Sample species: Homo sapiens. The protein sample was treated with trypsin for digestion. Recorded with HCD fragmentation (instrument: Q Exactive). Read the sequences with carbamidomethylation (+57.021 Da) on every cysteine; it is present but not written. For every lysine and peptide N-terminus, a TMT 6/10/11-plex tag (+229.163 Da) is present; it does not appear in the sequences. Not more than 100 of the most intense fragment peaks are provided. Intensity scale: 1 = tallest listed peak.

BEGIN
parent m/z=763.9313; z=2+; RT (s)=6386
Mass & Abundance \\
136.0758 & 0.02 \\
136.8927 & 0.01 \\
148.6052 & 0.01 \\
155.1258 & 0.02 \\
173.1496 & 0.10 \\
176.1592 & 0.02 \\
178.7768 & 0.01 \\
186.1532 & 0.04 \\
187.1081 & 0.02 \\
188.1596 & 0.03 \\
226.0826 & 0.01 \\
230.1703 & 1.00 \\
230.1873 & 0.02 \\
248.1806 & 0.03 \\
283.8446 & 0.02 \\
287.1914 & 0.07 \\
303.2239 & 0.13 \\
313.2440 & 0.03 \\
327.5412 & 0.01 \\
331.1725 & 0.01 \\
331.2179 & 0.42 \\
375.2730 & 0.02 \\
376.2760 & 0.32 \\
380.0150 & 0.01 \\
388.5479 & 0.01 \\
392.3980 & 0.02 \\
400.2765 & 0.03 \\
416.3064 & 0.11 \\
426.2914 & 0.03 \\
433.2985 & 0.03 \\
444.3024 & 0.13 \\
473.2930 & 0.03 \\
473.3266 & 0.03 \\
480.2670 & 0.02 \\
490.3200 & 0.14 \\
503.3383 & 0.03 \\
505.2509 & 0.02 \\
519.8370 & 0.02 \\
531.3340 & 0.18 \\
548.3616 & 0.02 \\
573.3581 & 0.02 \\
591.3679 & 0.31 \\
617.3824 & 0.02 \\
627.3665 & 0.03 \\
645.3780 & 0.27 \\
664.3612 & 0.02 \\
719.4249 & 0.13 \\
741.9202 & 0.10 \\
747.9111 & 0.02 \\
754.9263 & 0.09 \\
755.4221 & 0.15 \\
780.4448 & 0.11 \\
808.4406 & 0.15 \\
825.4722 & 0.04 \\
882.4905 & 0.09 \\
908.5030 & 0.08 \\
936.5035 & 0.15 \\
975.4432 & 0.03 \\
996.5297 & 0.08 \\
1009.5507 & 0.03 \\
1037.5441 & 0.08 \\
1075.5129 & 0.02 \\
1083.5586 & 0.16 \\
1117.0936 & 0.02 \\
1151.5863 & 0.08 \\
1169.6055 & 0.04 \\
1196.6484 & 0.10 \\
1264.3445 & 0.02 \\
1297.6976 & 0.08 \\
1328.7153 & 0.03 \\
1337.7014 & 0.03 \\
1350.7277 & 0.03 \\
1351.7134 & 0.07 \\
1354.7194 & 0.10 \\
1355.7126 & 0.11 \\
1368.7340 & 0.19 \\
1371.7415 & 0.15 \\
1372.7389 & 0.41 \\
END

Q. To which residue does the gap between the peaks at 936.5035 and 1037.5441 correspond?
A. A difference of 101.0406 is observed; it matches threonine (T), residue mass 101.0477.

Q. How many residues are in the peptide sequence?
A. The peptide is 9 residues long.

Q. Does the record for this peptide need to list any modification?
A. Nope.

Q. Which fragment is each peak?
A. y1 +K = 376.2760, y2 +N = 490.3200, y3 +T = 591.3679, y4 +Q = 719.4249, y5 +Y = 882.4905, y6 +N = 996.5297, y7 +S = 1083.5586, y8 +L = 1196.6484, b1 +T = 331.2179, b2 +L = 444.3024, b3 +S = 531.3340, b4 +N = 645.3780, b5 +Y = 808.4406, b6 +Q = 936.5035, b7 +T = 1037.5441, b8 +N = 1151.5863, y2-NH3 = 473.2930, y3-H2O = 573.3581, b2-H2O = 426.2914, b4-H2O = 627.3665, a1 = 303.2239, a2 = 416.3064, a3 = 503.3383, a4 = 617.3824, a5 = 780.4448, a6 = 908.5030, a7 = 1009.5507, parent-H2O++ = 754.9263, parent-NH3++ = 755.4221, Imm-Y = 136.0758, tag ion = 230.1703

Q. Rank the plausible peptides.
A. TLSNYQTNK
Probability: 0.99

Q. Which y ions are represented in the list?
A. y1, y2, y3, y4, y5, y6, y7 and y8.

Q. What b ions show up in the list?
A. b1, b2, b3, b4, b5, b6, b7 and b8.

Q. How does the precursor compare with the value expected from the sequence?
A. theoretical_mz=763.9326; error=-1.7 ppm.

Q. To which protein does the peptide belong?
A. Cystatin-B (CSTB, P04080), residues 81 to 89.